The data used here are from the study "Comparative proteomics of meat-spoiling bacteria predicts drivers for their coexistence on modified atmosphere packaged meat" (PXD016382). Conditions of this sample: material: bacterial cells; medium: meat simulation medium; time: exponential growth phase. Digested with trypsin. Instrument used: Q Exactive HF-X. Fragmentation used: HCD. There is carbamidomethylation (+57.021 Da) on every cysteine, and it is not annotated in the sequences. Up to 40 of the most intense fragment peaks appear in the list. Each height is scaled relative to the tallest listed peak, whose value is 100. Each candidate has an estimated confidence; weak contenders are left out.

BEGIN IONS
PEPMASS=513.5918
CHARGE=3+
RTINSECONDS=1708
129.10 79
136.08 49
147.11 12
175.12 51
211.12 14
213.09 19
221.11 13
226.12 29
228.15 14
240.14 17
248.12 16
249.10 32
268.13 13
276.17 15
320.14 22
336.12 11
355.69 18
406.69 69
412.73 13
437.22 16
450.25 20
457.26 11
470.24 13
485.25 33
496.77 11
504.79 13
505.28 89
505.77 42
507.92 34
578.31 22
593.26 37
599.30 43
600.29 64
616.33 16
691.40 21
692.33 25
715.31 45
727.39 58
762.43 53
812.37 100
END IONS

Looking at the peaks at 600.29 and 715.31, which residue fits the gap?
The distance between the peaks is 115.02, which fits the residue mass of aspartate (D), 115.03.

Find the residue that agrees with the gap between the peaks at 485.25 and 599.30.
A difference of 114.05 is observed; it matches asparagine (N), residue mass 114.04.

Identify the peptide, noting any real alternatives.
ARQENKPDYFDR
Certainty: very strong

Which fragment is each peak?
136.08 [immonium Y] | 175.12 [y1] | 211.12 [b2-NH3] | 213.09 [int PD] | 228.15 [b2] | 355.69 [b6-NH3^2] | 406.69 [y6^2] | 412.73 [b7^2] | 437.22 [y3] | 457.26 [a4] | 470.24 [b8^2] | 485.25 [b4] | 507.92 [p-NH3^3] | 599.30 [b5] | 600.29 [y4] | 715.31 [y5] | 727.39 [b6] | 812.37 [y6]
Probably mixed in: QHALQQFR, 2+, precursor 514.28. Ions: 450.25 [b4] | 578.31 [b5] | 691.40 [y5] | 762.43 [y6]